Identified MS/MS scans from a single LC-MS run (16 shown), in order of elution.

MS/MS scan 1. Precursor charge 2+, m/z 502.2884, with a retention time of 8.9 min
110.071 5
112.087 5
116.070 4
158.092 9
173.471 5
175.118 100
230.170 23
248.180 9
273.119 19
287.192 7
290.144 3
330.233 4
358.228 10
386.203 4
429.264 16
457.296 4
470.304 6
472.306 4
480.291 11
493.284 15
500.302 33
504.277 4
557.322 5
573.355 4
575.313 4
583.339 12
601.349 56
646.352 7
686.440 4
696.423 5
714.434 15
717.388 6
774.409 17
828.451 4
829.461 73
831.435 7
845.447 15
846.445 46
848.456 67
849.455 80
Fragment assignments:
112.09  imm(R-NH3)
158.09  y1-NH3
175.12  y1
230.17  tag ion
273.12  y2-NH3
287.19  b1
290.14  y2
330.23  a2
358.23  b2
386.20  y3-NH3
429.26  b3
472.31  a4
493.28  precursor-H2O^2+
500.30  b4
504.28  y4
573.36  a5
575.31  y5
583.34  b5-H2O
601.35  b5
646.35  y6
686.44  a6
696.42  b6-H2O
714.43  b6
717.39  y7
829.46  b7
Top hit: (+229.16)-GAAATIDR
Probability: 99%
Runners-up: nothing close

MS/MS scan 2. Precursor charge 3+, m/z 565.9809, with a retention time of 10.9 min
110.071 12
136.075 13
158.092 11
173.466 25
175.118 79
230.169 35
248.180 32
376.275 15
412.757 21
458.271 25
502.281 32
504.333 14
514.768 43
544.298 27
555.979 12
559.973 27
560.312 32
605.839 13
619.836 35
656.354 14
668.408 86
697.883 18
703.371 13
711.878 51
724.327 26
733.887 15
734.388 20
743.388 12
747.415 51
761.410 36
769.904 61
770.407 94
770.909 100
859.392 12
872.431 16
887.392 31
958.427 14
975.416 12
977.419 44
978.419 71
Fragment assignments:
158.09  y1-NH3
175.12  y1
230.17  tag ion
412.76  y7^2+
458.27  y4
502.28  b4
514.77  b9^2+
559.97  precursor-H2O^3+
560.31  precursor-H2O^3+ M+1
619.84  b11^2+
656.35  b6
668.41  y6
703.37  b13-NH3^2+
711.88  b13^2+
743.39  b7
761.41  b14^2+
872.43  b8
Top hit: (+229.16)-GASGPGSERPLPSVR
Probability: 99%
Runners-up: nothing close

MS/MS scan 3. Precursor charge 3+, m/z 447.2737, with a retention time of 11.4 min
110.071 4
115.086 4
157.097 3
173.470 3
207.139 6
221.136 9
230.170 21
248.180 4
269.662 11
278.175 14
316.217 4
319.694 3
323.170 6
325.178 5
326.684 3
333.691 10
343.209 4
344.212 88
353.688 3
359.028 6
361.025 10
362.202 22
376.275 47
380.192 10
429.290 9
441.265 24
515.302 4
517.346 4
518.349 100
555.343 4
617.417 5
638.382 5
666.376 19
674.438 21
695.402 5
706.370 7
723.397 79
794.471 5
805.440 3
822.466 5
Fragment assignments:
157.10  internal-GV
230.17  tag ion
316.22  a1
323.17  internal-PPQ
344.21  b1
376.28  y1
380.19  internal-PPQG
441.27  b2
518.35  y3
617.42  y4
638.38  a4
666.38  b4
674.44  y5
695.40  a5
706.37  b5-NH3
723.40  b5
794.47  a6
805.44  b6-NH3
822.47  b6
Top hit: (+229.16)-NPPQGVAAK(+229.16)
Probability: 99%
Runners-up: nothing close

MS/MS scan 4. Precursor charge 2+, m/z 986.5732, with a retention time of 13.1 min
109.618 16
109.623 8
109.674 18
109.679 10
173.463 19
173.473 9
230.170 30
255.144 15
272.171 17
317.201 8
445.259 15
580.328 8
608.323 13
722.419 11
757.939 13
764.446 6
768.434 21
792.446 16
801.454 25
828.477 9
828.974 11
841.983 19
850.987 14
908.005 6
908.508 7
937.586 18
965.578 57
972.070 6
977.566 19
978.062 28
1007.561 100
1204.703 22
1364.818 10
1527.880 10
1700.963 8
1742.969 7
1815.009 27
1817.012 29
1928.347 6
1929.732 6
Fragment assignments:
230.17  tag ion
255.14  y2-NH3
272.17  y2
317.20  b1
445.26  b2
580.33  a3
608.32  b3
722.42  b10^2+
757.94  b11^2+
764.45  y13^2+
768.43  y8
792.45  b12-H2O^2+
801.45  b12^2+
828.48  y14^2+
828.97  y14^2+ M+1
841.98  b13-H2O^2+
850.99  b13^2+
937.59  a4
965.58  b4
977.57  precursor-H2O^2+
978.06  precursor-NH3^2+
1007.56  y11
1204.70  b7
1364.82  y12
1527.88  y13
1700.96  b13
Top hit: (+229.16)-SQYK(+229.16)PAAPAAASVPR
Probability: 99%
Runners-up: nothing close

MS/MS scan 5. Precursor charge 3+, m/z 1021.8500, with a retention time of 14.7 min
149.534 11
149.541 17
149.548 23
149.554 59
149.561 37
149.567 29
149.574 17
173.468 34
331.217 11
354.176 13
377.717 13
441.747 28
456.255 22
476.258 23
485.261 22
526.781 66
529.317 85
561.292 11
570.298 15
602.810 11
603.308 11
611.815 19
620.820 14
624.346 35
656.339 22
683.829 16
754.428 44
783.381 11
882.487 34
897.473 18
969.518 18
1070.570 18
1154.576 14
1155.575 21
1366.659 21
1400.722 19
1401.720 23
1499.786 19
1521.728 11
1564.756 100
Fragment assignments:
331.22  b1
354.18  internal-PQQ
456.26  y4
529.32  b3
624.35  y6
683.83  y13^2+
754.43  b5
882.49  b6
897.47  y9
969.52  b7
1070.57  b8
1154.58  y11
1366.66  y13
1400.72  b12
1401.72  b12 M+1
1499.79  b13
1564.76  y15
Top hit: (+229.16)-TPTPQQSTSTAAVPTPDQEATTPAPPSR
Probability: 90%
Runners-up: nothing close

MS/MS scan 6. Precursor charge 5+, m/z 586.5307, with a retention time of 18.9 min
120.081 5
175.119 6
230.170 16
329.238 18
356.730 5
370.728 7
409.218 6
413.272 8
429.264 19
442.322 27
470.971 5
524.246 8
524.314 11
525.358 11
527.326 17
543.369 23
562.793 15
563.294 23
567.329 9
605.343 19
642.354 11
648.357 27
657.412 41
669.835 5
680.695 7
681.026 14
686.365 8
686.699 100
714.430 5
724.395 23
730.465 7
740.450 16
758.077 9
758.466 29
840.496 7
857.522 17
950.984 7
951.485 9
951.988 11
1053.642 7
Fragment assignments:
175.12  y1
230.17  tag ion
329.24  b1
429.26  y5^2+
442.32  b2
470.97  y8^3+
524.31  y9^3+
525.36  b3-H2O
527.33  y7^2+
543.37  b3
567.33  y10^3+
605.34  y11^3+
648.36  y12^3+
657.41  b4
686.70  y13^3+
724.40  y14^3+
730.47  a5
740.45  b5-H2O
758.08  y15^3+
758.47  b5
840.50  y5-NH3
857.52  y5
1053.64  y7
Top hit: (+229.16)-VITNTLDENEC(+57.02)K(+229.16)PVPPMK(+229.16)R
Probability: 99%
Runners-up: nothing close

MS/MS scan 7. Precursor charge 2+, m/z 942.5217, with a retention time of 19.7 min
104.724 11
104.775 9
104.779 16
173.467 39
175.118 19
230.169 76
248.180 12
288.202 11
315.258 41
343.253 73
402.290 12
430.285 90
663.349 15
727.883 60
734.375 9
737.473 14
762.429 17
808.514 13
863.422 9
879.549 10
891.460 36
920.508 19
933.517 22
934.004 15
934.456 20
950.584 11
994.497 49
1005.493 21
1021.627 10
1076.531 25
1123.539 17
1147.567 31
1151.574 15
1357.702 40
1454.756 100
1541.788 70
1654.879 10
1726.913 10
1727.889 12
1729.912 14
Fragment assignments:
175.12  y1
230.17  tag ion
315.26  a1
343.25  b1
402.29  a2
430.29  b2
727.88  y16^2+
737.47  b5
808.51  b6
863.42  y9
879.55  b7
933.52  precursor-H2O^2+
934.00  precursor-NH3^2+
934.46  y10
950.58  b8
1005.49  y11
1021.63  b9
1076.53  y12
1147.57  y13
1357.70  y15
1454.76  y16
1541.79  y17
Top hit: (+229.16)-ISPPLAAAATGTTGPSSR
Probability: 99%
Runners-up: nothing close

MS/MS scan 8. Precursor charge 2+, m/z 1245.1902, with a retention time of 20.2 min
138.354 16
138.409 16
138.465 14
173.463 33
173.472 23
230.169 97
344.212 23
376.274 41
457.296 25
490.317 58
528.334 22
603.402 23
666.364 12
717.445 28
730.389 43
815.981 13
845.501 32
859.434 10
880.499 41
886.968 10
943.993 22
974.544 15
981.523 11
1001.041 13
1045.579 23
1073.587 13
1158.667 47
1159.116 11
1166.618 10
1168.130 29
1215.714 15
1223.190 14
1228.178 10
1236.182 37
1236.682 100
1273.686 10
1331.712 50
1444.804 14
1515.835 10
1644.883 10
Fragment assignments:
230.17  tag ion
344.21  b1
376.27  y1
457.30  b2
490.32  y2
528.33  b3
603.40  y3
666.36  b8^2+
717.45  y4
730.39  b5
815.98  y10^2+
845.50  y5
859.43  b6
880.50  y11^2+
886.97  b12^2+
943.99  b13^2+
974.54  y6
981.52  y13^2+
1045.58  y7
1073.59  y15^2+
1158.67  y8
1236.18  precursor-H2O^2+
1236.68  precursor-NH3^2+
1273.69  y9
1331.71  b8
1444.80  b9
1515.84  b10
1644.88  b11
Top hit: (+229.16)-NLASDEK(+229.16)DLAEQNINK(+229.16)
Probability: 99%
Runners-up: nothing close

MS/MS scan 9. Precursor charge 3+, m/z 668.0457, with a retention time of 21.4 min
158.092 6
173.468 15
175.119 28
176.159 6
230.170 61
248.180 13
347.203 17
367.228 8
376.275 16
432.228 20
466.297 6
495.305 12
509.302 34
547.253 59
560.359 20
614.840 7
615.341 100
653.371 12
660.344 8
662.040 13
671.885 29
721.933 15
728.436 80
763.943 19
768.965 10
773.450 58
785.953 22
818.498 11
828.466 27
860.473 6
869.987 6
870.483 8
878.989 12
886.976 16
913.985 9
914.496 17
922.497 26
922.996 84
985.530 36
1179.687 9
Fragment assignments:
158.09  y1-NH3
175.12  y1
230.17  tag ion
347.20  y3
432.23  b2
509.30  b5^2+
547.25  b3
615.34  b7^2+
660.34  b4
662.04  precursor-H2O^3+
671.89  b8^2+
763.94  b10^2+
773.45  y7
785.95  y12^2+
828.47  b11^2+
869.99  b12-H2O^2+
870.48  b12-H2O^2+ M+1
878.99  b12^2+
985.53  y9
Top hit: (+229.16)-SDDIK(+229.16)PDILAETAR
Probability: 99%
Runners-up: nothing close

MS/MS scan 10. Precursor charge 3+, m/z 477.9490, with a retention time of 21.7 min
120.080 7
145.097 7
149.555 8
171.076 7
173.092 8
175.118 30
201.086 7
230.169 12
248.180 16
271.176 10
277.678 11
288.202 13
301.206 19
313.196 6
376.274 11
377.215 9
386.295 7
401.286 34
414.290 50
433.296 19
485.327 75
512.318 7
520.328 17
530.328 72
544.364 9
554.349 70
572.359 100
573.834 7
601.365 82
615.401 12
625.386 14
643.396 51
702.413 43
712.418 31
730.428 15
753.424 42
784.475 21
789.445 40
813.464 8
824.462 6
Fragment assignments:
145.10  internal-TA-CO
173.09  internal-TA
175.12  y1
201.09  internal-AE
230.17  tag ion
271.18  y2-NH3
288.20  y2
301.21  b1
386.30  a2
401.29  y3
414.29  b2
485.33  b3
512.32  y4-H2O
530.33  y4
544.36  a4
554.35  b4-H2O
572.36  b4
601.37  y5
615.40  a5
625.39  b5-H2O
643.40  b5
702.41  y6
712.42  b6-H2O
730.43  b6
789.45  y7
813.46  b7-H2O
Top hit: (+229.16)-AIASASTAELLR
Probability: 99%
Runners-up: nothing close

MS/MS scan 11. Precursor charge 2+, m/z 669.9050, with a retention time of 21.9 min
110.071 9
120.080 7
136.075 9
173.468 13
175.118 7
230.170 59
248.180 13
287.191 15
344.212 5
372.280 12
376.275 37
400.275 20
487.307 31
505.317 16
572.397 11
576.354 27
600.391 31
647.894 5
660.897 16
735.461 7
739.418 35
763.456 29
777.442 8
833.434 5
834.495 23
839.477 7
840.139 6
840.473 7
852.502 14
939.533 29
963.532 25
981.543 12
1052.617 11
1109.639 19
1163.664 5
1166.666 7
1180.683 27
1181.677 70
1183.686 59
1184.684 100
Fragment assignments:
136.08  imm(Y)
230.17  tag ion
287.19  b1
372.28  a2
376.28  y1
400.28  b2
487.31  b3
505.32  y2
572.40  a4
576.35  y3
600.39  b4
660.90  precursor-H2O^2+
735.46  a5
739.42  y4
763.46  b5
834.50  b6
852.50  y5
939.53  y6
963.53  b7
1052.62  y7
Top hit: (+229.16)-GLSLYAEK(+229.16)
Probability: 99%
Runners-up: nothing close

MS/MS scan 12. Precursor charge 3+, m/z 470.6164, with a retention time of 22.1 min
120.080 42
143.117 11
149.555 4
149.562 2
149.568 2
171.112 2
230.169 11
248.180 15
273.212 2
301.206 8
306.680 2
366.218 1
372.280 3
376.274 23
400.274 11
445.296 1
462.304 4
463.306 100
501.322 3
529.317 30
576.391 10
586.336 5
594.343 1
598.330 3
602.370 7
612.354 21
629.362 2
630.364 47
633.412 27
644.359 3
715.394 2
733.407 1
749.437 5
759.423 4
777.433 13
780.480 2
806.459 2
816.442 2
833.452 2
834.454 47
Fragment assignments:
120.08  imm(F)
143.12  internal-GI-CO
171.11  internal-GI
230.17  tag ion
273.21  a1
301.21  b1
372.28  a2
376.27  y1
400.27  b2
445.30  y2-H2O
463.31  y2
501.32  a3
529.32  b3
576.39  y3
602.37  a4
612.35  b4-H2O
630.36  b4
633.41  y4
749.44  a5
759.42  b5-H2O
777.43  b5
780.48  y5
806.46  a6
816.44  b6-H2O
834.45  b6
Top hit: (+229.16)-AVETFGISK(+229.16)
Probability: 99%
Runners-up: nothing close

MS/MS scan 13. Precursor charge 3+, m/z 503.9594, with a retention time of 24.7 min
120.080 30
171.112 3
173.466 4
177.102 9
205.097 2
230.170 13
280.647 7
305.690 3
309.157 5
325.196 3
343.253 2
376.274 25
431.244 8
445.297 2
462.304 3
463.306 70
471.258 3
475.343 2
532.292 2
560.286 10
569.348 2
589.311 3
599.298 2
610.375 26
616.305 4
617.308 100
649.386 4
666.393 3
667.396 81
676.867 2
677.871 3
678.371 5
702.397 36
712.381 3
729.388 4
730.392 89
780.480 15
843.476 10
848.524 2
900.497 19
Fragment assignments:
120.08  imm(F)
171.11  internal-GI
177.10  internal-GF-CO
205.10  internal-GF
230.17  tag ion
305.69  y3^2+
325.20  y4-H2O^2+
376.27  y1
431.24  b2
445.30  y2-H2O
463.31  y2
532.29  a3
560.29  b3
589.31  a4
599.30  b4-H2O
610.38  y3
617.31  b4
649.39  y4-H2O
667.40  y4
702.40  a5
712.38  b5-H2O
730.39  b5
780.48  y5
843.48  b6
900.50  b7
Top hit: (+229.16)-SNEGILGFSK(+229.16)
Probability: 99%
Runners-up: nothing close

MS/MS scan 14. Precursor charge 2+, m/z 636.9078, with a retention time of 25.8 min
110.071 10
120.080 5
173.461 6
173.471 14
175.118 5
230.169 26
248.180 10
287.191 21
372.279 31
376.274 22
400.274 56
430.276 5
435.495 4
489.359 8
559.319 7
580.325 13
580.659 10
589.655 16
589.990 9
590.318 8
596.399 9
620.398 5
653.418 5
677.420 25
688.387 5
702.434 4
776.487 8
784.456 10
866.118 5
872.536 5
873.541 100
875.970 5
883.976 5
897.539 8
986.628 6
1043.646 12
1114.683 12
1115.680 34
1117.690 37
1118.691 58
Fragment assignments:
230.17  tag ion
287.19  b1
372.28  a2
376.27  y1
400.27  b2
489.36  y2
596.40  b4
620.40  y3
653.42  b5
677.42  y4
776.49  y5
784.46  b6
873.54  y6
897.54  b7
986.63  y7
Top hit: (+229.16)-GLPVGMLK(+229.16)
Probability: 99%
Runners-up: nothing close

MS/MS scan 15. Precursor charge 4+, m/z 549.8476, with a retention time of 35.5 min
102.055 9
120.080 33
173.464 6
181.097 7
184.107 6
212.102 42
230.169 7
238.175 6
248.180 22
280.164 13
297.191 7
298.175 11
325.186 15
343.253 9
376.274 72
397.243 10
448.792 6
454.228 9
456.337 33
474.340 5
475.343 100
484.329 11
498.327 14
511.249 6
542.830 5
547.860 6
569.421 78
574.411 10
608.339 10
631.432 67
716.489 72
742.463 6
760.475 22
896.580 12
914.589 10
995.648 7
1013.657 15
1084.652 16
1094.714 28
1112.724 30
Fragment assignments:
102.06  imm(E)
120.08  imm(F)
184.11  internal-PN-CO
212.10  internal-PN
230.17  tag ion
238.18  y2^2+
280.16  internal-PTV-H2O
298.18  internal-PTV
325.19  internal-PNI
343.25  b1
376.27  y1
397.24  internal-PTVV
454.23  internal-PNIE
456.34  b2
475.34  y2
511.25  internal-PNIEG
542.83  y8^2+
569.42  b3
574.41  y3
608.34  internal-PTVVPN
631.43  y4
716.49  b4
742.46  y5-H2O
760.48  y5
896.58  b6-H2O
914.59  b6
995.65  b7-H2O
1013.66  b7
1084.65  y8
1094.71  b8-H2O
1112.72  b8
Top hit: (+229.16)-ILIFPTVVPNIEGVVK(+229.16)
Probability: 99%
Runners-up: nothing close

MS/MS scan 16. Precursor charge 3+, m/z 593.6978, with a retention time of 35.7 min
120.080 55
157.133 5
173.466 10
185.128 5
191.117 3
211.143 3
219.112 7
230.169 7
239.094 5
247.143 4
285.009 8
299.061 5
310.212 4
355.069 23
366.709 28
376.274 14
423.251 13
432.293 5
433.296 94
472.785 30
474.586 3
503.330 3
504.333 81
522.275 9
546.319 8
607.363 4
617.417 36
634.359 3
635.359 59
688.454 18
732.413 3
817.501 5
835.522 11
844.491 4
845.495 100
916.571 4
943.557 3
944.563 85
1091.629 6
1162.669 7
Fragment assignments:
120.08  imm(F)
157.13  internal-AL-CO
185.13  internal-AL
191.12  internal-FA-CO
211.14  internal-IP
219.11  internal-FA
230.17  tag ion
247.14  internal-VF
310.21  internal-PLV
376.27  y1
433.30  y2
504.33  y3
522.28  b2
607.36  a3
617.42  y4
635.36  b3
688.45  y5
732.41  b4
817.50  a5
835.52  y6
845.50  b5
916.57  a6
944.56  b6
1091.63  b7
1162.67  b8
Top hit: (+229.16)-EYIPLVFALAGK(+229.16)
Probability: 99%
Runners-up: nothing close

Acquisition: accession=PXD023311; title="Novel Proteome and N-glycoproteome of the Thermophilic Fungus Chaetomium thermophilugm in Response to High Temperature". Sample from Thermochaetoides thermophila. Sample conditions: strain: CGMCC 3.17990; material: mycelium; medium: CCM medium; time: 3 days growth; temperature: 30, 50 and 55 °C mixed in one TMT set; fraction: 11. Digestion was done with trypsin. For these measurements the instrument was Q Exactive Plus and fragmentation was done by HCD.